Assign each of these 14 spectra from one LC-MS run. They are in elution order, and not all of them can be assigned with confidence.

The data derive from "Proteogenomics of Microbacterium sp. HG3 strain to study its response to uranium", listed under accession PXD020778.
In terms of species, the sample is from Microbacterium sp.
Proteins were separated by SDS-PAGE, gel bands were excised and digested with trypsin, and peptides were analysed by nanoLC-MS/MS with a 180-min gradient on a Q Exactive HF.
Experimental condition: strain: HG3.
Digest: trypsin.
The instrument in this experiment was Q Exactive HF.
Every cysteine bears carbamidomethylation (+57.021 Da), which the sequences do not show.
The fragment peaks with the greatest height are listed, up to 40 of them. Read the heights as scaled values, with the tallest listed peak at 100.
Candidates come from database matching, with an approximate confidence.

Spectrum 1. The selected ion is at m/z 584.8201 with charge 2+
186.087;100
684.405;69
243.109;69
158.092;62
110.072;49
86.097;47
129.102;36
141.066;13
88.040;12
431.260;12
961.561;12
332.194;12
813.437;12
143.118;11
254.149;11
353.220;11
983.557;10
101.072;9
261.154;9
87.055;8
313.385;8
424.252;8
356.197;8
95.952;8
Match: NAGLEPGVVANK
Confidence in the match: near certain, 99%
Calculated mass: 1167.6248 Da
Backbone bonds with an ion: 7 of 11
Annotated peaks: [(261.154, "y2"), (332.194, "y3"), (431.260, "y4"), (684.405, "y7"), (813.437, "y8"), (983.557, "y10"), (186.087, "b2"), (243.109, "b3"), (356.197, "b4"), (129.102, "y1-H2O"), (87.055, "a1"), (158.092, "a2"), (254.149, "PGV internal"), (353.220, "PGVV internal"), (86.097, "immonium L/I")]

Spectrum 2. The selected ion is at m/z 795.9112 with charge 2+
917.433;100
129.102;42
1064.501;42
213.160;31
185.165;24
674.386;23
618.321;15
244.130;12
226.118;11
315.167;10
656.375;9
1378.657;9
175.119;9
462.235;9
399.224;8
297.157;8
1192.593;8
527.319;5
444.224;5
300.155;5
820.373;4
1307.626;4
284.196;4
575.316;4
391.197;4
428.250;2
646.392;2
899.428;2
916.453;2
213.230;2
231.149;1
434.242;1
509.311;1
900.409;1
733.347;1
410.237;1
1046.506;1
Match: VLADKFPSDTNVQ(deam)R
Confidence in the match: likely, 65%
Other candidates: VLADKFPSDTN(deam)VQR (long shot, 30%)
Annotated peaks, taking the likeliest candidate: [(175.119, "y1"), (618.321, "y5"), (733.347, "y6"), (820.373, "y7"), (917.433, "y8"), (1064.501, "y9"), (1192.593, "y10"), (1307.626, "y11"), (1378.657, "y12"), (213.160, "b2"), (284.196, "b3"), (399.224, "b4"), (527.319, "b5"), (674.386, "b6"), (899.428, "y8-H2O"), (900.409, "y8-NH3"), (509.311, "b5-H2O"), (656.375, "b6-H2O"), (185.165, "a2"), (646.392, "a6"), (244.130, "DK internal"), (300.155, "LAD internal"), (315.167, "ADK internal"), (391.197, "DKF internal"), (428.250, "LADK internal"), (462.235, "ADKF internal")]

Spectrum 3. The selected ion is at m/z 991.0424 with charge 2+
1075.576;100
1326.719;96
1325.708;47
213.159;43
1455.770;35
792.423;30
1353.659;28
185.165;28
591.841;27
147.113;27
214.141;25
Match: LVAELEHLSTVGRDEIAK picked at isotope +1
Confidence in the match: very likely, 90%
Calculated mass: 1979.0688 Da
Backbone bonds with an ion: 5 of 17
Annotated peaks: [(147.113, "y1"), (1075.576, "y10"), (1325.708, "y12"), (213.159, "b2"), (792.423, "b7"), (185.165, "a2"), (1326.719, "y12 M+1")]

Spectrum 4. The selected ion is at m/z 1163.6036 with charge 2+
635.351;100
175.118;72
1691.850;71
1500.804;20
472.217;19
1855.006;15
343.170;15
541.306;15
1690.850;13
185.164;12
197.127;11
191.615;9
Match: ARDEGPVTPYPVPVPDFALER picked at isotope +1
Confidence in the match: toss-up, 60%
Annotated peaks: [(175.118, "y1"), (635.351, "y5"), (343.170, "b3"), (472.217, "b4"), (1690.850, "b16"), (197.127, "PV internal"), (1691.850, "b16 M+1")]

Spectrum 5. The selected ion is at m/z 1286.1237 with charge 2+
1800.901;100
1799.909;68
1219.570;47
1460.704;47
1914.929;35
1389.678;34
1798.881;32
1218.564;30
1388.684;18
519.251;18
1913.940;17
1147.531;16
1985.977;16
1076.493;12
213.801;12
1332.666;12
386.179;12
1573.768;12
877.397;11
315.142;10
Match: AGWAAEANPEIAGIAAGAAAATDSEQR picked at isotope +2
Confidence in the match: very likely, 85%
Calculated mass: 2568.2205 Da
Backbone bonds with an ion: 9 of 26
Annotated peaks: [(519.251, "y4"), (877.397, "y8"), (1076.493, "y11"), (1147.531, "y12"), (1218.564, "y13"), (1388.684, "y15"), (1798.881, "y19"), (315.142, "b3"), (386.179, "b4"), (1219.570, "y13 M+1"), (1389.678, "y15 M+1")]

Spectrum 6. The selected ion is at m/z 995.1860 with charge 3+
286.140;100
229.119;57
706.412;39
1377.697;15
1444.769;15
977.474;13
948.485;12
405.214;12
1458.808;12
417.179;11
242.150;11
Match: DLGFPGFPEPTHSAAPEIDGLKPYVTVK picked at isotope +1
Confidence in the match: toss-up, 60%
Annotated peaks: [(706.412, "y6"), (1458.808, "y13"), (1377.697, "y26++"), (229.119, "b2"), (286.140, "b3")]

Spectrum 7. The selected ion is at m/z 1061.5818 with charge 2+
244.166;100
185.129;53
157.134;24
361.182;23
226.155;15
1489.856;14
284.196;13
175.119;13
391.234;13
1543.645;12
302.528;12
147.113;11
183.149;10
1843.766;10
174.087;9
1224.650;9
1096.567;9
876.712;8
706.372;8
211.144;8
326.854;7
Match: AIVFDSPTKLTLESLDFPK picked at isotope +1
Confidence in the match: very likely, 90%
Calculated mass: 2120.1405 Da
Backbone bonds with an ion: 6 of 18
Annotated peaks: [(147.113, "y1"), (244.166, "y2"), (391.234, "y3"), (706.372, "y6"), (185.129, "b2"), (284.196, "b3"), (226.155, "y2-H2O"), (157.134, "a2")]

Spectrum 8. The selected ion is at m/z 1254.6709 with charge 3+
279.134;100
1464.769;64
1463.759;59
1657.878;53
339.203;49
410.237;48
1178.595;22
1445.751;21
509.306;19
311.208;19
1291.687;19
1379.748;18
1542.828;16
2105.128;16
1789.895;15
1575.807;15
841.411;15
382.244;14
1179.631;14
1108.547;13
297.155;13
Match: MQTTAPVHAAVALTAPGAIAVMPIQTSAGGEKPITVYP picked at isotope +2
Confidence in the match: toss-up, 60%
Annotated peaks: [(279.134, "y2"), (1657.878, "y16"), (1178.595, "b12"), (1291.687, "b13"), (1463.759, "b15"), (1445.751, "b15-H2O"), (1542.828, "b16-H2O"), (1575.807, "b33-H2O++"), (297.155, "APGA internal"), (339.203, "PIQ internal"), (410.237, "PGAIA internal"), (509.306, "PGAIAV internal"), (1464.769, "b15 M+1")]

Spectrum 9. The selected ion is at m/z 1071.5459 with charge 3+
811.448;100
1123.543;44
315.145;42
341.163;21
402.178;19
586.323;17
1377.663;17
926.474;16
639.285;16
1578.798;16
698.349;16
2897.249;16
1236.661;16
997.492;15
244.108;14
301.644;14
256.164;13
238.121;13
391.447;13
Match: AGWSGPTPLGTLEYVDRETLAADLGTVHER picked at isotope +1
Confidence in the match: toss-up, 60%
Annotated peaks: [(698.349, "y6"), (811.448, "y7"), (926.474, "y8"), (997.492, "y9"), (315.145, "b3"), (402.178, "b4"), (341.163, "y6-NH3++"), (639.285, "b7-H2O"), (1377.663, "b27-NH3++"), (244.108, "GW internal"), (256.164, "LAA internal")]

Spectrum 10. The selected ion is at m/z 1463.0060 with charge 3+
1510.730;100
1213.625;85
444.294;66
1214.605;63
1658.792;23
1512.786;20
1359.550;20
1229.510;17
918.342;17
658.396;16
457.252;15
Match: MYGGQHEDPNVMYYITLYN(deam)EPLVM(ox)PAEPEDVDVDGIVR picked at isotope +1
Confidence in the match: long shot, 30%
Other candidates: MYGGQHEDPNVMYYITLYNEPLVM(ox)PAEPEDVDVDGIVR picked at isotope +2 (long shot, 20%); MYGGQHEDPN(deam)VMYYITLYNEPLVM(ox)PAEPEDVDVDGIVR picked at isotope +1 (long shot, 5%)
Annotated peaks, taking the likeliest candidate: [(444.294, "y4"), (658.396, "y6"), (1213.625, "y11"), (1510.730, "y14"), (918.342, "b8"), (1359.550, "b12"), (457.252, "PLVM(ox) internal")]

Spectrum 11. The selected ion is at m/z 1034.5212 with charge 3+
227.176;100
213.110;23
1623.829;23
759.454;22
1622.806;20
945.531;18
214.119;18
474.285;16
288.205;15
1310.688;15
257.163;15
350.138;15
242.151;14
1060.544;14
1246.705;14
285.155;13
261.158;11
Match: ILFSDAQTMILDEPTN(deam)HLDADSVVWLR picked at isotope +1
Confidence in the match: toss-up, 40%
Other candidates: ILFSDAQTMILDEPTNHLDADSVVWLR picked at isotope +2 (long shot, 30%); ILFSDAETMILDEPTNHLDADSVVWLR picked at isotope +1 (long shot, 15%)
Annotated peaks, taking the likeliest candidate: [(288.205, "y2"), (474.285, "y3"), (759.454, "y6"), (945.531, "y8"), (1060.544, "y9"), (1310.688, "y11"), (1623.829, "y14"), (227.176, "b2"), (261.158, "LF internal"), (350.138, "FSD internal")]

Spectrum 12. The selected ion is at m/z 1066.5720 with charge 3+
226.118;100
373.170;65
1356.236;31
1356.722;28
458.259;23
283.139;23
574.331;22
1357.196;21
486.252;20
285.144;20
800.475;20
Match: SEVGLPQGPLGSDVLASAYLVDIDQELVRR picked at isotope +1
Confidence in the match: toss-up, 60%
Annotated peaks: [(800.475, "y6"), (458.259, "y7++"), (1356.236, "y25++"), (373.170, "b4"), (486.252, "b5"), (226.118, "PQ internal"), (283.139, "PQG internal")]

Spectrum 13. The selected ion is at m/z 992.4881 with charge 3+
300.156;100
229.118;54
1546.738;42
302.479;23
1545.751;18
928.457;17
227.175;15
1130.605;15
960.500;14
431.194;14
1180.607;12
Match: DIAMVFQNYALYPHMTVAENMGFALK picked at isotope +1
Confidence in the match: toss-up, 55%
Annotated peaks: [(1180.607, "y11"), (1545.751, "y14"), (229.118, "b2"), (300.156, "b3"), (431.194, "b4")]

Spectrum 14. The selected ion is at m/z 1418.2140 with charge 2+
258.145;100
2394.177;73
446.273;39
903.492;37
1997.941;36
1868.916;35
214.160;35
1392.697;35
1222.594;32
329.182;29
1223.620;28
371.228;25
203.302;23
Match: SVAIAPAEVEGAFAEGIGFDGSAIEGLTR picked at isotope +1
Confidence in the match: toss-up, 40%
Other candidates: SVAIAPAEVEGAFAEGLGFDGSAIEGLTR picked at isotope +1 (long shot, 20%)
Annotated peaks, taking the likeliest candidate: [(446.273, "y4"), (903.492, "y9"), (1222.594, "y12"), (1392.697, "y14"), (258.145, "b3"), (371.228, "b4"), (1223.620, "y25-H2O++"), (329.182, "GSAI internal")]